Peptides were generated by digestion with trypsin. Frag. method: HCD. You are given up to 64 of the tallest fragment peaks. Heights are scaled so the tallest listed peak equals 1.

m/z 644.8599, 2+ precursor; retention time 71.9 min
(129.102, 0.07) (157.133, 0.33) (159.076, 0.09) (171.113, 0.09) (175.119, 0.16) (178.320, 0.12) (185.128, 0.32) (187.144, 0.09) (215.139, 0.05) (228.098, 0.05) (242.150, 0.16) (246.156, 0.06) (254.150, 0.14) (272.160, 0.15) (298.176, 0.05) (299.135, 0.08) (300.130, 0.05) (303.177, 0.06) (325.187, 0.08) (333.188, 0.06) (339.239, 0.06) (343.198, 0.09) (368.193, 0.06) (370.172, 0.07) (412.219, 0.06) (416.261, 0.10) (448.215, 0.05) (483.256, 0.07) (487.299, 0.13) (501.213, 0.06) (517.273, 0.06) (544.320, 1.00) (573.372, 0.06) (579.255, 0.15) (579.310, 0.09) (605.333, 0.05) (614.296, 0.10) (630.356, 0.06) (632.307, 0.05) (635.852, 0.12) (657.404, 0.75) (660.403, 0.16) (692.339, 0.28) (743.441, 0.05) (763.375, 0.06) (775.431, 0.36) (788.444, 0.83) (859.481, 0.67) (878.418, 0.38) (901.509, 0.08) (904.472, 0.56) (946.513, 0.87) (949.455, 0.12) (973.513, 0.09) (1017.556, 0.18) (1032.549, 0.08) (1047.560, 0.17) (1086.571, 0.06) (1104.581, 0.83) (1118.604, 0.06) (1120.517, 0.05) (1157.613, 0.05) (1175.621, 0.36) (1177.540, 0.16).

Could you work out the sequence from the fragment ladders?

Converting the precursor at m/z 644.8599 (2+) to neutral mass gives 1287.705 Da.

Starting from water plus a proton (19.018), the y series reads from the C-terminus:
y1 175.119: +156.101 = R
y2 303.177: +128.058 = Q
y3 416.261: +113.084 = L/I
y4 487.299: +71.038 = A
y5 544.320: +57.021 = G
y6 657.404: +113.084 = L/I
y7 788.444: +131.040 = M
y8 859.481: +71.037 = A
y9 946.513: +87.032 = S
y10 1047.560: +101.047 = T
y11 1104.581: +57.021 = G
y12 1175.621: +71.040 = A
MH+ - last y ion: 113.09 = L/I

With a proton (1.007) as the starting point, the b ladder from the N-terminus reads:
b2 185.128: +184.121 = perhaps A + L/I (order unknown)
b3 242.150: +57.022 = G
b4 343.198: +101.048 = T
b? 632.307: +289.109 = an unresolved gap

The peptide LAGTSAMIGALQR is the match, with a theoretical mass of 1287.697 Da. These steps cannot tell L from I.

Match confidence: 90%
What each peak is:
544.320,y5
946.513,y9
1104.581,y11
788.444,y7
657.404,y6
859.481,y8
1175.621,y12
157.133,a2
185.128,b2
1047.560,y10
175.119,y1
242.150,b3
487.299,y4
635.852,prec-H2O^2
416.261,y3
614.296,b7-H2O
579.310,y12-H2O^2
343.198,b4
159.076,int. GT
325.187,b4-H2O
483.256,b6-H2O
1086.571,y11-H2O
412.219,b5-H2O
303.177,y2
1157.613,y12-H2O
632.307,b7
Apparently also in the isolation window: IGGNAWLMDSAR (2+), giving b2 171.113, y2 246.156, y3 333.188, y4 448.215, y5 579.255, y6 692.339, y7 878.418, y8 949.455, y10 1120.517, y11 1177.540